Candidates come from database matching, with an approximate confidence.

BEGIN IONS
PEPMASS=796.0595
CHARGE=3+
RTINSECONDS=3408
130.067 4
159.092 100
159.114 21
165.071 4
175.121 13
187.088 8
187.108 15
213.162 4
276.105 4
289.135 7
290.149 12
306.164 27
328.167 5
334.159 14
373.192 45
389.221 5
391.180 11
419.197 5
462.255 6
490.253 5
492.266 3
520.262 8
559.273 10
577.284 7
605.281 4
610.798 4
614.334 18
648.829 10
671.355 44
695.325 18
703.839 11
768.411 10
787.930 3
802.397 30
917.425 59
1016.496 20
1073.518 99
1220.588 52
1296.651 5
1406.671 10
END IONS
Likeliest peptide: M[Oxidation]QGMDVLWLPGMDHAGIATQAK (low, 40%); or MQGM[Oxidation]DVLWLPGMDHAGIATQAK (very low, 20%)
Same sequence; the site is what is uncertain.
Fragment assignments for the first candidate: 159.092 [imm W] | 276.105 [b2] | 648.829 [y13^2] | 1296.651 [y13]

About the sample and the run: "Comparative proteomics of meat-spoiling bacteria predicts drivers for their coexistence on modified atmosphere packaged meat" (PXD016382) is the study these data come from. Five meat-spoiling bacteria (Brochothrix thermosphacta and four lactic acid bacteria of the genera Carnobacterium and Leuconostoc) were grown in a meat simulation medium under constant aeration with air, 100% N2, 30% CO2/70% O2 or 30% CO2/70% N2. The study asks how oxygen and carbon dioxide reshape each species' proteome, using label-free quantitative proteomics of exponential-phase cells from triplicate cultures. Cells lysed in 8 M urea by bead beating, reduced (DTT), alkylated (chloroacetamide), trypsin digested, desalted; nanoLC C18 50 min gradient on Q Exactive HF-X, DDA, HCD, positive mode, label-free quantification. Experimental condition: material: bacterial cells; medium: meat simulation medium; time: exponential growth phase. Proteins were subjected to digestion with trypsin. MS2 spectra: HCD, acquired on Q Exactive HF-X.